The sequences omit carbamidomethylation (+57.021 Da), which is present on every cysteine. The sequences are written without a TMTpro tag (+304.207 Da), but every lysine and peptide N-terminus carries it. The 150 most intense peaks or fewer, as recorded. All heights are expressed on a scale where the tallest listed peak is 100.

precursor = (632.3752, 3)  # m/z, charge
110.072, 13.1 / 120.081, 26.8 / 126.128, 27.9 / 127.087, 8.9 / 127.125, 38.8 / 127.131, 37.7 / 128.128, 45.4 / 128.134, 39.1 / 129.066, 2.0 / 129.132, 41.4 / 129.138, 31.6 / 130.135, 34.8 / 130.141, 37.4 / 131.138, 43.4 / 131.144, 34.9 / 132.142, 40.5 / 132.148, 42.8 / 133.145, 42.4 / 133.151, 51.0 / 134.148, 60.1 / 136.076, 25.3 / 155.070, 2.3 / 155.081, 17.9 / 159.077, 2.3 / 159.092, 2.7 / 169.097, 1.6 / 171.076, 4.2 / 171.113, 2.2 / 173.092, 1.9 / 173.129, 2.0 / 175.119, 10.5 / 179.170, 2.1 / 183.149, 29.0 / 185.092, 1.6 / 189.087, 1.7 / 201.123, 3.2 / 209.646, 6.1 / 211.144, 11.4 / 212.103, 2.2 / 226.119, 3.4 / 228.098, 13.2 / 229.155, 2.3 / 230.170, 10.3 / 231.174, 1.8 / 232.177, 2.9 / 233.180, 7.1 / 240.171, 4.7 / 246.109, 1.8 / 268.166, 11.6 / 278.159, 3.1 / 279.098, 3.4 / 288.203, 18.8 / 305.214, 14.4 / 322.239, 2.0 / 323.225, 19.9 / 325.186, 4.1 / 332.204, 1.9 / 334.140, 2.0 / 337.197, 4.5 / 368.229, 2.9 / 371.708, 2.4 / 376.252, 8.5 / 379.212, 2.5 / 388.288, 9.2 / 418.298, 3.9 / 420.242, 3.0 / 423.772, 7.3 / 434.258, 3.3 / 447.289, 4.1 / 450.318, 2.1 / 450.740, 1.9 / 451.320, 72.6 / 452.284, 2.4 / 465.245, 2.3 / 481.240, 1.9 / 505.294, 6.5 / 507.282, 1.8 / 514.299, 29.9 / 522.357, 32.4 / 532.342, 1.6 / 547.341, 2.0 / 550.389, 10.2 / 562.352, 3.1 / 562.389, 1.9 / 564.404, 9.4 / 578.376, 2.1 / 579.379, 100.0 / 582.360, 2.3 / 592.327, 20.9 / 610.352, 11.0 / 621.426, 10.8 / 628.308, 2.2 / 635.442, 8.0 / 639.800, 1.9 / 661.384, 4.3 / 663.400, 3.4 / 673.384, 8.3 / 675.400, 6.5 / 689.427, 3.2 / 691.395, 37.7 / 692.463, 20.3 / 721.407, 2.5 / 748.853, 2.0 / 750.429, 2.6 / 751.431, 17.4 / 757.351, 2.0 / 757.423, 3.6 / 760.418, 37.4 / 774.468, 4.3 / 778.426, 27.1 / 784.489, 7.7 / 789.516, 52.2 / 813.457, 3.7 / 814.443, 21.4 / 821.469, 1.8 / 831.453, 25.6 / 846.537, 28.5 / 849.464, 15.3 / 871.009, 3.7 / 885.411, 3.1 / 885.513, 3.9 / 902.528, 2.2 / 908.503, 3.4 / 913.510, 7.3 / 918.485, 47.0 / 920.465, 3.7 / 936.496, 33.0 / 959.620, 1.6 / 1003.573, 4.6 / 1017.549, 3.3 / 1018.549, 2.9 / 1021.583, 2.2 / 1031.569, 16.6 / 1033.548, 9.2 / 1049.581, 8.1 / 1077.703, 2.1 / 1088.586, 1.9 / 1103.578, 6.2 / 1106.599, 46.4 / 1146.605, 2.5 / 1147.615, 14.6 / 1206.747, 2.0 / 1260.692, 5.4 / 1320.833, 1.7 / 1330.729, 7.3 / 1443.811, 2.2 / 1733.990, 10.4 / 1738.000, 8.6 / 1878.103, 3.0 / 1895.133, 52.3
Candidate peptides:
#1 AESVSASLGPLGAK, probability 99%
Formula: C71[13C]14H145N17[15N]4O26 | Theoretical neutral mass: 1894.1021 Da | Precursor error: +0.9 ppm | Matched intensity: 73% | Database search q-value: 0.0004 | Protein's organism: Python bivittatus | Observed mass: 1894.104 Da
Annotated peaks: 579.379 = y3, 451.320 = y1, 134.148 = reporter ion, 789.516 = y5, 133.151 = reporter ion, 918.485 = b7-H2O, 1106.599 = b9, 128.128 = reporter ion, 131.138 = reporter ion, 132.148 = reporter ion, 133.145 = reporter ion, 129.132 = reporter ion, 132.142 = reporter ion, 128.134 = reporter ion, 127.125 = reporter ion, 691.395 = b4, 127.131 = reporter ion, 130.141 = reporter ion, 760.418 = b5-H2O, 131.144 = reporter ion, 130.135 = reporter ion, 936.496 = b7, 522.357 = y2, 129.138 = reporter ion, 183.149 = PL-CO internal, 846.537 = y6, 126.128 = reporter ion, 778.426 = b5, 831.453 = b6-H2O, 592.327 = b3, 692.463 = y4, 155.081 = GP internal, 751.431 = y13-H2O^2, 1031.569 = b8-H2O, 849.464 = b6, 305.214 = intact tag, 228.098 = SAS-H2O internal, 268.166 = LGP internal, 211.144 = PL internal, 127.087 = GP-CO internal, 376.252 = b1, 673.384 = b4-H2O, 1049.581 = b8, 423.772 = y6^2, 505.294 = b2, 325.186 = GPLG internal, 908.503 = a7, 663.400 = a4, 201.123 = SL internal, 562.352 = y3-NH3, 750.429 = a5, 159.077 = SA internal, 1021.583 = a8, 171.113 = LG internal, 173.129 = SL-CO internal, 129.066 = GA internal, 1088.586 = b9-H2O, 821.469 = a6, 246.109 = SAS internal, 959.620 = y7

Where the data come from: Sample species: Python bivittatus. Experimental condition: material: heart ventricle tissue; mixed: pooled feeding timepoints (TMT multiplex). Cleaved with trypsin. Tandem mass spectra were obtained on Q Exactive HF-X. Fragments with a clear isotope pattern were recalculated as singly charged ions.